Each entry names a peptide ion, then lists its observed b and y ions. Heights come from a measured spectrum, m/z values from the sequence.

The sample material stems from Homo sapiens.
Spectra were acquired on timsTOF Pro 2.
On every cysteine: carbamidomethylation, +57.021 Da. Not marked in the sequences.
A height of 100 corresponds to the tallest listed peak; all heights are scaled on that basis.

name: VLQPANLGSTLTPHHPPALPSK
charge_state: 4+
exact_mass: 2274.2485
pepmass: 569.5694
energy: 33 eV
peaks:
  234.145: 18.6  # y2
  331.198: 12.7  # y3
  341.218: 23.3  # b3
  355.216: 36.4  # y7++
  438.271: 27.8  # b4
  444.282: 17.0  # y4
  492.275: 37.2  # y9++
  509.308: 22.7  # b5
  515.319: 9.8  # y5
  540.801: 65.8  # y10++
  591.325: 23.7  # y11++
  612.372: 21.3  # y6
  623.351: 17.4  # b6
  647.867: 26.4  # y12++
  698.391: 31.5  # y13++
  709.424: 100.0  # y7
  715.394: 20.0  # b14++
  741.907: 35.8  # y14++
  770.418: 22.3  # y15++
  793.457: 36.4  # b8
  846.483: 13.5  # y8
  883.981: 23.1  # y17++
  916.494: 25.6  # b18++
  968.026: 23.7  # y19++
  983.542: 22.1  # y9
  1080.595: 22.7  # y10
  1181.643: 4.9  # y11
  1395.774: 16.4  # y13

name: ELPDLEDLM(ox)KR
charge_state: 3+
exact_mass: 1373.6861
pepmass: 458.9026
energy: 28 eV
peaks:
  303.214: 68.9  # y2
  340.187: 83.5  # b3
  404.205: 50.2  # y6++
  450.249: 99.6  # y3
  455.214: 100.0  # b4
  460.747: 63.9  # y7++
  563.333: 74.0  # y4
  566.787: 88.6  # y9++
  678.360: 68.9  # y5
  697.340: 5.0  # b6
  807.403: 80.4  # y6
  920.487: 70.8  # y7
  1035.514: 38.8  # y8

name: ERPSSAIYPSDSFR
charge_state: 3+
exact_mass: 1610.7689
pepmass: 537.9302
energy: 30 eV
peaks:
  286.151: 26.8  # b2
  322.187: 17.4  # y2
  354.669: 52.2  # y6++
  371.198: 21.8  # b7++
  409.219: 27.5  # y3
  436.201: 23.1  # y7++
  470.236: 25.7  # b4
  524.246: 22.4  # y4
  557.268: 13.2  # b5
  611.278: 51.9  # y5
  628.305: 48.7  # b6
  645.802: 22.4  # b12++
  708.331: 100.0  # y6
  741.389: 34.8  # b7
  871.394: 32.7  # y7
  904.452: 20.1  # b8

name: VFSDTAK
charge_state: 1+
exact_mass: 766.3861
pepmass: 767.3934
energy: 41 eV
peaks:
  319.198: 11.8  # y3
  334.176: 70.6  # b3
  434.225: 100.0  # y4
  449.203: 17.5  # b4
  521.257: 58.8  # y5
  550.251: 54.4  # b5
  621.288: 67.5  # b6

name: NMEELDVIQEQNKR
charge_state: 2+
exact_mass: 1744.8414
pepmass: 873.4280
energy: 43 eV
peaks:
  545.315: 91.8  # y4
  617.260: 100.0  # b5
  802.417: 82.1  # y6
  915.501: 72.4  # y7
  1371.723: 56.0  # y11

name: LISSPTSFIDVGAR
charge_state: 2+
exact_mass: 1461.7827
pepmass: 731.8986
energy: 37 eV
peaks:
  314.207: 100.0  # b3
  402.246: 40.6  # y4
  498.292: 30.1  # b5
  517.273: 39.5  # y5
  630.357: 37.8  # y6
  686.372: 49.0  # b7
  777.425: 58.1  # y7
  864.457: 11.2  # y8
  965.505: 30.4  # y9
  1062.558: 27.6  # y10
  1149.590: 24.5  # y11
  1236.622: 21.0  # y12

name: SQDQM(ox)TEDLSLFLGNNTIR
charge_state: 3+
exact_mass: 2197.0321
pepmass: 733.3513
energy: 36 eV
peaks:
  617.337: 5.5  # y5
  674.358: 100.0  # y6
  787.442: 22.9  # y7
  836.309: 18.5  # b7
  934.510: 19.6  # y8
  951.336: 16.5  # b8
  1047.595: 25.3  # y9
  1151.452: 19.1  # b10

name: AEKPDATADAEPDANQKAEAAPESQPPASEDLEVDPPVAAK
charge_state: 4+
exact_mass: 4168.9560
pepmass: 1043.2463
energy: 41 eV
peaks:
  289.187: 25.9  # y3
  388.255: 67.0  # y4
  550.249: 58.4  # b11++
  582.361: 81.6  # y6
  612.299: 40.8  # b6
  697.388: 41.9  # y7
  713.346: 45.3  # b7
  796.456: 28.1  # y8
  812.858: 44.6  # b16++
  817.917: 100.0  # y16++
  881.947: 59.2  # y17++
  925.463: 34.1  # y18++
  925.499: 21.0  # y9
  1012.464: 15.4  # b20++
  1038.583: 19.1  # y10
  1047.982: 38.2  # b21++
  1099.490: 24.0  # b11
  1153.610: 4.5  # y11
  1268.575: 41.9  # b25++
  1311.570: 30.0  # b13
  1401.147: 56.9  # b28++
  1536.244: 40.8  # y30++
  1634.827: 44.2  # y16

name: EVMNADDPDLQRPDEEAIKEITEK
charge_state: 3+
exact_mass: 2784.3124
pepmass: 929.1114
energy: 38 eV
peaks:
  229.118: 71.5  # b2
  360.159: 65.0  # b3
  377.203: 56.4  # y3
  474.202: 75.3  # b4
  490.287: 100.0  # y4
  545.239: 51.6  # b5
  619.330: 36.0  # y5
  660.266: 62.9  # b6
  775.293: 54.8  # b7
  779.410: 76.9  # y13++
  843.439: 52.1  # y14++
  863.373: 23.1  # b15++
  899.981: 72.0  # y15++
  927.894: 64.5  # b16++
  931.546: 36.5  # y8
  987.372: 30.6  # b9
  1006.021: 88.7  # y17++
  1121.048: 61.3  # y19++
  1156.566: 64.5  # y20++
  1189.631: 31.2  # y10
  1205.066: 51.6  # b21++
  1213.588: 46.8  # y21++
  1279.108: 70.4  # y22++